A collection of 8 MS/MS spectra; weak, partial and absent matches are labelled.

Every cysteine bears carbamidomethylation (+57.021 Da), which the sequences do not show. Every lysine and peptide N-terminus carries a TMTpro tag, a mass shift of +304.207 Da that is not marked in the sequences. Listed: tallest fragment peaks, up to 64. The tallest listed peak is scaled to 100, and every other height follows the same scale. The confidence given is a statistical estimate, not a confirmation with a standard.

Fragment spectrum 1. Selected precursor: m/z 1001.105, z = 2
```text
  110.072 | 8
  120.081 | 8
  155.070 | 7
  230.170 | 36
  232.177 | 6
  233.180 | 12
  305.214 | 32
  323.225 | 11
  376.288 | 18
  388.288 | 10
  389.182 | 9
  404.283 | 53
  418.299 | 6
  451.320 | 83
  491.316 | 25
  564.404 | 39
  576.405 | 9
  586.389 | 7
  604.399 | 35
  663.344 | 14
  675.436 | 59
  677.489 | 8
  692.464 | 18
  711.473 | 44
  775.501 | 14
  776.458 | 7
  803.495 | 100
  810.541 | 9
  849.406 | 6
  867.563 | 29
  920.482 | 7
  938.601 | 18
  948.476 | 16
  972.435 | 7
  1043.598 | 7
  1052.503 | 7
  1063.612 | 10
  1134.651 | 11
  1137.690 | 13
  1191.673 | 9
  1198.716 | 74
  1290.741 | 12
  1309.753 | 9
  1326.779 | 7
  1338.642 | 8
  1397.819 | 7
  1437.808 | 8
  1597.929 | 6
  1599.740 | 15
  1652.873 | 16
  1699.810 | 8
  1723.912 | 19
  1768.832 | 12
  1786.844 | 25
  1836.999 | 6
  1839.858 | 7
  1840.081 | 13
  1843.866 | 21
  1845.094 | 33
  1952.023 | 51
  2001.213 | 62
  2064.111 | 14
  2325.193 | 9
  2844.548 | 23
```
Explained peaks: 451.320 is y1 +K | 564.404 is y2 +L | 711.473 is y3 +F | 810.541 is y4 +V | 867.563 is y5 +G | 938.601 is y6 +A | 1198.716 is y8 +PY | 1326.779 is y9 +Q | 1397.819 is y10 +A | 1597.929 is y12 +SL | 404.283 is b1 +V | 491.316 is b2 +S | 604.399 is b3 +L | 675.436 is b4 +A | 803.495 is b5 +Q | 1063.612 is b7 +PY | 1134.651 is b8 +A | 1191.673 is b9 +G | 1290.741 is b10 +V | 1437.808 is b11 +F | 1309.753 is y9-17 | 586.389 is b3-18 | 376.288 is a1 | 576.405 is a3 | 775.501 is a5 | 2001.213 is parent | 389.182 is int. QPY | 120.081 is imm(F) | 305.214 is intact tag
Candidates: {"VSLAQPYAGVFLK": "99%"}
Monoisotopic mass: 2000.1956 Da | Taxon: Python bivittatus | Observed mass: 2000.195 Da

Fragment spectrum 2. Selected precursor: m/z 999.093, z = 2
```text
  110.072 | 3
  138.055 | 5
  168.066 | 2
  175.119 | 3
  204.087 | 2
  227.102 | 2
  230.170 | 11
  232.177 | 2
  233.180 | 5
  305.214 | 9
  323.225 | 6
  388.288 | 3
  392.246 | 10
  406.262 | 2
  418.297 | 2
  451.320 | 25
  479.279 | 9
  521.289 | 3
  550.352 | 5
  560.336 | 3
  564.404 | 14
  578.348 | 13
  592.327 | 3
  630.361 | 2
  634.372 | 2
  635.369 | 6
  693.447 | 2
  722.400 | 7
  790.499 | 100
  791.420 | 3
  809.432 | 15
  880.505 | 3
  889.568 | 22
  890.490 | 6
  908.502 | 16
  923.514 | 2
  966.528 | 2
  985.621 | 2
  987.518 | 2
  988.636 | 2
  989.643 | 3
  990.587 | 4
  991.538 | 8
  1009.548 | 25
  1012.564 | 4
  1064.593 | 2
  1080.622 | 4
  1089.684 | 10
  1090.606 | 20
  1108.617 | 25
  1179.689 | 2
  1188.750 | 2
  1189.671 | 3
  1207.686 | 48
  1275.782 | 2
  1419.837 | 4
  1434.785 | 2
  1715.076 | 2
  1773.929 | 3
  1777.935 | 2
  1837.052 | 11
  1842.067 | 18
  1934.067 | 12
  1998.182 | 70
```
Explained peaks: 451.320 is y1 +K | 564.404 is y2 +L | 693.447 is y3 +E | 790.499 is y4 +P | 889.568 is y5 +V | 988.636 is y6 +V | 1089.684 is y7 +T | 1188.750 is y8 +V | 1275.782 is y9 +S | 1419.837 is y11 +GS | 392.246 is b1 +S | 479.279 is b2 +S | 578.348 is b3 +V | 635.369 is b4 +G | 722.400 is b5 +S | 809.432 is b6 +S | 908.502 is b7 +V | 1009.548 is b8 +T | 1108.617 is b9 +V | 1207.686 is b10 +V | 560.336 is b3-18 | 791.420 is b6-18 | 890.490 is b7-18 | 991.538 is b8-18 | 1090.606 is b9-18 | 1189.671 is b10-18 | 550.352 is a3 | 880.505 is a7 | 1080.622 is a9 | 1179.689 is a10 | 990.587 is parent-17(2+) | 227.102 is int. PE | 305.214 is intact tag | 989.643 is y6 13C
Candidates: {"SSVGSSVTVVPELK": "99%"}
Monoisotopic mass: 1996.1702 Da | Taxon: Python bivittatus | Observed mass: 1996.171 Da

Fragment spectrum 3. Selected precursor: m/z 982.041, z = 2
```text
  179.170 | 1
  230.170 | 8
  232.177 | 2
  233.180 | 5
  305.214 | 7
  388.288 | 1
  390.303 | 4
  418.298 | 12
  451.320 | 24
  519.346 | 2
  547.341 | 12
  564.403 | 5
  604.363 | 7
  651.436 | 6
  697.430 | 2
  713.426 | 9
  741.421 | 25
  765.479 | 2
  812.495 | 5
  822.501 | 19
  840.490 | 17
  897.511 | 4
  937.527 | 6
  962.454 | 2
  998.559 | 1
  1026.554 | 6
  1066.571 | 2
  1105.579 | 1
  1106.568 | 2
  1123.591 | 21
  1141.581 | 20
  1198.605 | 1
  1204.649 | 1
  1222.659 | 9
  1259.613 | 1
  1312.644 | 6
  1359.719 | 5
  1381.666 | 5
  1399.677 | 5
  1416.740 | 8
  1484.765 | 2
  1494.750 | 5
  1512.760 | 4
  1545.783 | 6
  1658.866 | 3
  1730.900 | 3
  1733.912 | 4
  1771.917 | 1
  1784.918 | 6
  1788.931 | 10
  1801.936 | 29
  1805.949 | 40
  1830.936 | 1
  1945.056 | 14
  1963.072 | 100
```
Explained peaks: 451.320 is y1 +K | 564.403 is y2 +I | 651.436 is y3 +S | 765.479 is y4 +N | 822.501 is y5 +G | 937.527 is y6 +D | 1066.571 is y7 +E | 1123.591 is y8 +G | 1222.659 is y9 +V | 1359.719 is y10 +H | 1416.740 is y11 +G | 1545.783 is y12 +E | 418.298 is b1 +L | 547.341 is b2 +E | 604.363 is b3 +G | 741.421 is b4 +H | 840.490 is b5 +V | 897.511 is b6 +G | 1026.554 is b7 +E | 1141.581 is b8 +D | 1198.605 is b9 +G | 1312.644 is b10 +N | 1399.677 is b11 +S | 1512.760 is b12 +I | 1105.579 is y8-18 | 1106.568 is y8-17 | 1204.649 is y9-18 | 1381.666 is b11-18 | 1494.750 is b12-18 | 390.303 is a1 | 519.346 is a2 | 713.426 is a4 | 812.495 is a5 | 998.559 is a7 | 1484.765 is a12 | 1963.072 is parent | 305.214 is intact tag
Candidates: {"LEGHVGEDGNSIK": "99%"}
Monoisotopic mass: 1962.0667 Da | Taxon: Python bivittatus | Observed mass: 1962.067 Da

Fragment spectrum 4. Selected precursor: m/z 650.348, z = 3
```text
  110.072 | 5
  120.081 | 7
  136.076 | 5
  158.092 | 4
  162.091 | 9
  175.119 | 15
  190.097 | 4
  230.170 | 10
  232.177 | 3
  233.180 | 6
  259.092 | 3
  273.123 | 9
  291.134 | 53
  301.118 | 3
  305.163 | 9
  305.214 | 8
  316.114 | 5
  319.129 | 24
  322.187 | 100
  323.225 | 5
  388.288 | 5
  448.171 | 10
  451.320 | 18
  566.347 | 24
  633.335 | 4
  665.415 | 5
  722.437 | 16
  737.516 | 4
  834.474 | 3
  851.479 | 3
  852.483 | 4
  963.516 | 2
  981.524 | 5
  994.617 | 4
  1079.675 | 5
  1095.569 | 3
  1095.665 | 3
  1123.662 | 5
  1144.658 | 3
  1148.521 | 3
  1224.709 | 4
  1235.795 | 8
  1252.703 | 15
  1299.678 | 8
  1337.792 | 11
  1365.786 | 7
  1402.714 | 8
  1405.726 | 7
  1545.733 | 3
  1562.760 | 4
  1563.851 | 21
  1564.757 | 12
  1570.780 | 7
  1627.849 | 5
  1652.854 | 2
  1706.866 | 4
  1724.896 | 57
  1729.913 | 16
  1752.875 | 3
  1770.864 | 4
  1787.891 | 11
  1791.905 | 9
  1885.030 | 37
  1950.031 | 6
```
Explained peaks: 175.119 is y1 +R | 322.187 is y2 +F | 737.516 is b1 +K | 994.617 is b3 +QE | 1123.662 is b4 +E | 1252.703 is b5 +E | 1365.786 is b6 +I | 1627.849 is b8 +M[Oxidation]D | 158.092 is y1-17 | 305.163 is y2-17 | 633.335 is y5-64 | 1148.521 is y9-64 | 1563.851 is b8-64 | 1095.665 is a4 | 1224.709 is a5 | 1337.792 is a6 | 120.081 is imm(F) | 305.214 is intact tag
Candidates: {"KQEEEIM[Oxidation]DFR": "99%"}
Monoisotopic mass: 1948.0221 Da | Taxon: Python bivittatus | Observed mass: 1948.022 Da

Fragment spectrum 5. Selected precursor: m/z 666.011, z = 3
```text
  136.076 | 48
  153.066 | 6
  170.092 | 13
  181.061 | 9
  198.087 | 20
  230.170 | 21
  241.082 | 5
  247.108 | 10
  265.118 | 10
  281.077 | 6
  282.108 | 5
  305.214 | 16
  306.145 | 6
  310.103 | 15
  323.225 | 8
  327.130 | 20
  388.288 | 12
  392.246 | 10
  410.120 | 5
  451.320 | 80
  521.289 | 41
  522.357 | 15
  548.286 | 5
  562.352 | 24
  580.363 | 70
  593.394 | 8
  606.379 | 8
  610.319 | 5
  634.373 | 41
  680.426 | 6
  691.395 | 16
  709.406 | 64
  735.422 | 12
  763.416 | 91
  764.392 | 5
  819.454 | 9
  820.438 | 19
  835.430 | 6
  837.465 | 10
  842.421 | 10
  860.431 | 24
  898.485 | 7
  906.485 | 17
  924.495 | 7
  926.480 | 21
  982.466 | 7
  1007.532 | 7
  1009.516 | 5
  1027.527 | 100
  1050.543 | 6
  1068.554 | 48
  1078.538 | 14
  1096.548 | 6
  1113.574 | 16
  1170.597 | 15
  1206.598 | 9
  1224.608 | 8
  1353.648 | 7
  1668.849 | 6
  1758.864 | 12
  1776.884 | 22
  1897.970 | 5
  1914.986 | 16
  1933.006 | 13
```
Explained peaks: 451.320 is y1 +K | 522.357 is y2 +A | 593.394 is y3 +A | 680.426 is y4 +S | 610.319 is b3 +M[Oxidation]AS | 764.392 is b5 +GP | 835.430 is b6 +A | 982.466 is b7 +M[Oxidation] | 136.076 is imm(Y) | 305.214 is intact tag
Candidates: {"M[Oxidation]ASGPAM[Oxidation]YGNSAAK": "99%"}
Monoisotopic mass: 1995.0051 Da | Taxon: Python bivittatus | Observed mass: 1995.011 Da

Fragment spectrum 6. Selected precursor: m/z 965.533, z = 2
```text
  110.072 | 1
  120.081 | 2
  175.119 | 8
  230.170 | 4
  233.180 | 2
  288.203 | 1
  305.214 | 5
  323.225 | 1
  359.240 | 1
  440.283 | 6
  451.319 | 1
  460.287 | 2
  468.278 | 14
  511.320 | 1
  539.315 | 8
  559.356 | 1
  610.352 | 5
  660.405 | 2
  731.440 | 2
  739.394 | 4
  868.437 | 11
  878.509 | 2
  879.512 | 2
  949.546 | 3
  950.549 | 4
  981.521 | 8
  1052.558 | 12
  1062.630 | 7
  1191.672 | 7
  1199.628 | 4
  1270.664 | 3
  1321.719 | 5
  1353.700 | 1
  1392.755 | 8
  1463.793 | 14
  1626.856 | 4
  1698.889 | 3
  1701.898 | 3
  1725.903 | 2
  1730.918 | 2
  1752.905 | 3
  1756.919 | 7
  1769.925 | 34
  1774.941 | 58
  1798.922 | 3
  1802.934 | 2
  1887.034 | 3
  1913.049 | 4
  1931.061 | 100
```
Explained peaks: 175.119 is y1 +R | 288.203 is y2 +L | 359.240 is y3 +A | 460.287 is y4 +T | 559.356 is y5 +V | 660.405 is y6 +T | 731.440 is y7 +A | 878.509 is y8 +F | 949.546 is y9 +A | 1062.630 is y10 +I | 1191.672 is y11 +E | 468.278 is b1 +Y | 539.315 is b2 +A | 610.352 is b3 +A | 739.394 is b4 +E | 868.437 is b5 +E | 981.521 is b6 +I | 1052.558 is b7 +A | 1199.628 is b8 +F | 1270.664 is b9 +A | 1353.700 is b10-18 | 440.283 is a1 | 511.320 is a2 | 120.081 is imm(F) | 305.214 is intact tag | 879.512 is y8 13C
Candidates: {"YAAEEIAFATVTALR": "99%"}
Monoisotopic mass: 1929.0532 Da | Taxon: Python bivittatus | Observed mass: 1929.051 Da

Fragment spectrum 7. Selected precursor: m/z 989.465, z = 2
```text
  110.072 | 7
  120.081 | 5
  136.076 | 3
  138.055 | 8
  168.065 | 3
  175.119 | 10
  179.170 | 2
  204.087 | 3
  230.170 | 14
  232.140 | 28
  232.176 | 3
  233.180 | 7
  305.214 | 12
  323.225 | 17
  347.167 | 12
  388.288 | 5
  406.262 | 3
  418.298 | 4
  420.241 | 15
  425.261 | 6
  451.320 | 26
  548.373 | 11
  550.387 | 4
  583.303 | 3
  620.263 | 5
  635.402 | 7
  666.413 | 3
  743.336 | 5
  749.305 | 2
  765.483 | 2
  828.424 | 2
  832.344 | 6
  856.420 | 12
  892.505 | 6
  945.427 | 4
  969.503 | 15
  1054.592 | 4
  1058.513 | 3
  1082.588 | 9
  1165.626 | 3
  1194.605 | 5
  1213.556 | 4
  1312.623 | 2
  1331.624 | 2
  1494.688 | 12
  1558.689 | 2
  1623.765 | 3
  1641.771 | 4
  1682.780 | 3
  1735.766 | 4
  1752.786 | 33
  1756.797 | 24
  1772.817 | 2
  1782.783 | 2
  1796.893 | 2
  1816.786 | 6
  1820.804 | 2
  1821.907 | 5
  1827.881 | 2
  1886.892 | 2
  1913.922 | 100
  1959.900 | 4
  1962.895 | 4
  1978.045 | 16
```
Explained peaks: 175.119 is y1 +R | 232.140 is y2 +G | 347.167 is y3 +D | 620.263 is y6 +ASD | 749.305 is y7 +E | 1558.689 is y13 | 420.241 is b1 +D | 583.303 is b2 +Y | 743.336 is b3 +C | 856.420 is b4 +L | 969.503 is b5 +L | 1082.588 is b6 +I | 832.344 is y8-64 | 945.427 is y9-64 | 1058.513 is y10-64 | 1331.624 is y12-64 | 1494.688 is y13-64 | 1165.626 is b7-64 | 1682.780 is b12-64 | 828.424 is a4 | 1054.592 is a6 | 136.076 is imm(Y) | 305.214 is intact tag
Candidates: {"DYCLLIM[Oxidation]EASDDGR": "99%"}
Monoisotopic mass: 1976.9144 Da | Taxon: Python bivittatus | Observed mass: 1976.915 Da

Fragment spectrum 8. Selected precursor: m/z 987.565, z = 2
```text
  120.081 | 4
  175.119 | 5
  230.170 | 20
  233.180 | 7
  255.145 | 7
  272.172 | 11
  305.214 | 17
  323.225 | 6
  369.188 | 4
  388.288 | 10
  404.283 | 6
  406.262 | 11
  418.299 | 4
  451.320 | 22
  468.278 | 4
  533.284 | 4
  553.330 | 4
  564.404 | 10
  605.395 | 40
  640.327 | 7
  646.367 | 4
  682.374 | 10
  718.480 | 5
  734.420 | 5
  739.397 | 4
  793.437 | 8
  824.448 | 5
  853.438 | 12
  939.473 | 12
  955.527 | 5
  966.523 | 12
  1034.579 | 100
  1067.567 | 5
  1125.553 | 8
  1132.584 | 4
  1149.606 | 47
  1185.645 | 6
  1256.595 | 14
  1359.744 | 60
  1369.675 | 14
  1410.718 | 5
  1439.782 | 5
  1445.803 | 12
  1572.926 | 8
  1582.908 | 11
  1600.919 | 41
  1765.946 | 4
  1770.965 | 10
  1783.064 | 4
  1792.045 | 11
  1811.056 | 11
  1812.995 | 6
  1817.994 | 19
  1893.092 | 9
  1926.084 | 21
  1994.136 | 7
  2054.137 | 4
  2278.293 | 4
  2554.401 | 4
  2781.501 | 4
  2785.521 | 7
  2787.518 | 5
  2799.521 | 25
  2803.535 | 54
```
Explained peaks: 451.320 is y1 +K | 564.404 is y2 +L | 404.283 is b1 +V | 734.420 is b4 +CGL | 1410.718 is b10 | 120.081 is imm(F) | 305.214 is intact tag
Candidates: {"VCGLATFEIDLK": "65%"}
Observed mass: 1973.115 Da

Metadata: Taxon: Python bivittatus. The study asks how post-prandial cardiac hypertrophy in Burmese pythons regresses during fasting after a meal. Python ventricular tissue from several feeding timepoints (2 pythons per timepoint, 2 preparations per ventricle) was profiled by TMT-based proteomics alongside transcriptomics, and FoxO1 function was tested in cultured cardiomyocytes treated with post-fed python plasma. Proteolysis: trypsin. Spectra were acquired on Q Exactive HF-X. These are deconvoluted peaks, so an ion of higher charge, the precursor included, can appear at its 1+ m/z.